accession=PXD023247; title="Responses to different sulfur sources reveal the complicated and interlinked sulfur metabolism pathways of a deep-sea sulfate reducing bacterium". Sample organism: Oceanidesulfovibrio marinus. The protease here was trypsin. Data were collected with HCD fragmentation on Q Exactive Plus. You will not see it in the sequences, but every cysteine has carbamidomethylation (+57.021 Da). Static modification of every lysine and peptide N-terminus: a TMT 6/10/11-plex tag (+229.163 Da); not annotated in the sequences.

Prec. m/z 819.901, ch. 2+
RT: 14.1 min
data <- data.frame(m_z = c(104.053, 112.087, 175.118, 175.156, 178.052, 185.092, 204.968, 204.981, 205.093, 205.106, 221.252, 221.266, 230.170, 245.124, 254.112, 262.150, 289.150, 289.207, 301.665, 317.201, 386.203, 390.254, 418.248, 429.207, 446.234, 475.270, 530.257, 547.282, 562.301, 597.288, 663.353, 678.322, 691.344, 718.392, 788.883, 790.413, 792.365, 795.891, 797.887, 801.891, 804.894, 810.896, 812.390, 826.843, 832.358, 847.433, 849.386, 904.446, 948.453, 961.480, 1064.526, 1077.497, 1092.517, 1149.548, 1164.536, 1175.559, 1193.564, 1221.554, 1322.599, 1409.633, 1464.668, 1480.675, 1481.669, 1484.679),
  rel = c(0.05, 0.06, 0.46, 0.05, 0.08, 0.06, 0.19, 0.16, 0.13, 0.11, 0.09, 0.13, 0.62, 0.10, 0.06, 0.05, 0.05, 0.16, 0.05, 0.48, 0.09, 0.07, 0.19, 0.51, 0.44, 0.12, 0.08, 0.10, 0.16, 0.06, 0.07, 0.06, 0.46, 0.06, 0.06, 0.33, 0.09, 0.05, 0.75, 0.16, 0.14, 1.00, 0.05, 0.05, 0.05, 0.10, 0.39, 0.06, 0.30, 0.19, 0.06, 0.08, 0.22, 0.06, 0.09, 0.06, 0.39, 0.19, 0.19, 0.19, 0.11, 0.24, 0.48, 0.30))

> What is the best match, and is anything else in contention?
* STGSEVGGGMTPSSR: 0.99

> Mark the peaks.
104.053 immonium M; 112.087 immonium R-NH3; 175.118 y1; 185.092 int. PS; 230.170 cleaved tag; 245.124 y2-NH3; 262.150 y2; 289.207 a1; 317.201 b1; 390.254 a2; 418.248 b2; 429.207 y4-NH3; 446.234 y4; 475.270 b3; 530.257 y5-NH3; 547.282 y5; 562.301 b4; 663.353 a5; 678.322 y6; 691.344 b5; 790.413 b6; 792.365 y8; 810.896 p-H2O++; 832.358 y9-NH3; 847.433 b7; 849.386 y9; 904.446 b8; 948.453 y10; 961.480 b9; 1064.526 a10; 1077.497 y11; 1092.517 b10; 1164.536 y12; 1175.559 b11-H2O; 1193.564 b11; 1221.554 y13; 1322.599 y14; 1464.668 b14